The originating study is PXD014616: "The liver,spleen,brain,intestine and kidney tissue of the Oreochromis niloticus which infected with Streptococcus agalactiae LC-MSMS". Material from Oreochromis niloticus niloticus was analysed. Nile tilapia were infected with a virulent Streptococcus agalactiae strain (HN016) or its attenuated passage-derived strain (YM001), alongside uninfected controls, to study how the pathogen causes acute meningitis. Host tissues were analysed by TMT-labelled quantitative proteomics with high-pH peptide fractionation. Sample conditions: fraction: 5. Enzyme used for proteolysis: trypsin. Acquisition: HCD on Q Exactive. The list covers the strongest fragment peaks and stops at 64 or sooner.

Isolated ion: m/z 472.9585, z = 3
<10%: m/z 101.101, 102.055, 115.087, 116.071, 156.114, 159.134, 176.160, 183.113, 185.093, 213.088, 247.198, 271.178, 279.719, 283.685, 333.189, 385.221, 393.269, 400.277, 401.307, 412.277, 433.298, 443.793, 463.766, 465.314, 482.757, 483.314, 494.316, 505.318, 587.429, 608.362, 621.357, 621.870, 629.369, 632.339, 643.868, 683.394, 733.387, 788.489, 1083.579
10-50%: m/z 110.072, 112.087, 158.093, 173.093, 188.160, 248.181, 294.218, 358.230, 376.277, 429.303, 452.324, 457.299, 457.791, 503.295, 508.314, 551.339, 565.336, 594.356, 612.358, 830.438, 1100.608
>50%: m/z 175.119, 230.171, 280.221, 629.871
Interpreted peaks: 230.171 -> cleaved tag; 175.119 -> y1; 830.438 -> y7; 294.218 -> b1++; 565.336 -> b6++; 457.791 -> b4++; 158.093 -> y1-NH3; 508.314 -> b5++; 112.087 -> imm R-NH3; 503.295 -> y4; 102.055 -> imm E; 587.429 -> b1; 271.178 -> y2-NH3; 733.387 -> y6; 632.339 -> y5; 393.269 -> b3++; 385.221 -> y3-NH3
Best candidate: [+229.1629]-K[+229.1629]PTETNLR (99%)
Modified residues: a TMT 6/10/11-plex tag on the N-terminus and a TMT 6/10/11-plex tag on K1 | Precursor mass error: +2.4 ppm | Intensity explained: 38% | Cleavages seen: 7 of 7 | Measured neutral mass: 1415.854 Da